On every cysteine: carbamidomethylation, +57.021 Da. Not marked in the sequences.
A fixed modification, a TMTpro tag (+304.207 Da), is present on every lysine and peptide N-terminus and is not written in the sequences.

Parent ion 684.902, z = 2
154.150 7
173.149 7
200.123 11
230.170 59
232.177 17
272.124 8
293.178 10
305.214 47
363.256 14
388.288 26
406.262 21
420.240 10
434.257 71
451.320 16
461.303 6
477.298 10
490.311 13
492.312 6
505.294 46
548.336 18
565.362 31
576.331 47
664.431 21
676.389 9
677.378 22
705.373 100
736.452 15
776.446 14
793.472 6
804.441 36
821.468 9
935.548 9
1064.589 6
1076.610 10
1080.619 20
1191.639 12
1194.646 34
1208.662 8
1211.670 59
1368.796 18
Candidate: EAAEVKN 98%
PTMs: only the fixed ones
Formula: C47[13C]14H103N11[15N]4O19
Calculated monoisotopic mass: 1367.7906 Da
Share of listed intensity explained: 59%
Cleavages seen: 5 of 6
Measured neutral mass: 1367.789 Da
Fragment ions: 565.36 y2, 664.43 y3, 793.47 y4, 935.55 y6, 434.26 b1, 505.29 b2, 576.33 b3, 705.37 b4, 804.44 b5, 776.45 y4-17, 406.26 a1, 477.30 a2, 548.34 a3, 677.38 a4, 676.39 precursor-17(2+), 1368.80 precursor, 272.12 internal AAE, 305.21 intact tag

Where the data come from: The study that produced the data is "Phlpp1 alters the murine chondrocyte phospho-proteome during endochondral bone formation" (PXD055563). The sample material stems from Mus musculus. Experimental condition: material: chondrocytes; extract: total protein (unenriched); fraction: 07. The sample was digested using trypsin. Mass spectrometer: Orbitrap Fusion Lumos.